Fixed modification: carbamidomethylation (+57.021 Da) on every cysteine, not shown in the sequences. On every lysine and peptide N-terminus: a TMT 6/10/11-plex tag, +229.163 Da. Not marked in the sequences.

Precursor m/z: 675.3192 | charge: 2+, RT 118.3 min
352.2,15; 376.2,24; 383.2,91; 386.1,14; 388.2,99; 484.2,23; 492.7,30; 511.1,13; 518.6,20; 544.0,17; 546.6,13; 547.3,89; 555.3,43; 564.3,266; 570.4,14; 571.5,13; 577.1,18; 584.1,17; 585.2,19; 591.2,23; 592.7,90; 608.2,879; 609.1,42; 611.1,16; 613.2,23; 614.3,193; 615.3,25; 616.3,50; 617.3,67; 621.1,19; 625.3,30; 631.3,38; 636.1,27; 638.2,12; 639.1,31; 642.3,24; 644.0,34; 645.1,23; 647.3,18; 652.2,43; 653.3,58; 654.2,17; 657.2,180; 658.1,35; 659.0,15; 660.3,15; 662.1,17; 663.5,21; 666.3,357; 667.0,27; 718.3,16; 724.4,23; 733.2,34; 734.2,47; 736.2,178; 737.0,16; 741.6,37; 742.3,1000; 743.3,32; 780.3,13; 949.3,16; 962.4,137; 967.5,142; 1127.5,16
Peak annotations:
m/z 383.2: y3 +CGF
m/z 608.2: y5 +PQ
m/z 736.2: y6 +Q
m/z 962.4: y8 +PE
m/z 388.2: b2 +GT
m/z 614.3: b4 +PE
m/z 742.3: b5 +Q
m/z 967.5: b7 +PQ
m/z 591.2: y5-NH3
m/z 724.4: b5-H2O
m/z 666.3: precursor-H2O(2+)
m/z 609.1: y5 M+1
m/z 615.3: b4 M+1
m/z 743.3: b5 M+1
Shortlist:
1. GTPEQPQCGF - 0.99
Modified residues: only the fixed ones; Bond coverage: 4 of 9; Protein: Glutaredoxin-related protein 5, mitochondrial (Glrx5, D4ADD7); Position in protein: 118-127

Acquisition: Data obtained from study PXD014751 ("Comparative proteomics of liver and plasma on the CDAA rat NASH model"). The sample derives from Rattus norvegicus. The sample: strain: Han Wistar (RjHan:WI); time: 12 weeks on diet; diet: CDAA and CSAA animals mixed in one TMT plex. Peptides were generated by digestion with trypsin. Setup: Orbitrap Fusion Lumos, CID. The fragment scans are low resolution (about ±0.5 m/z).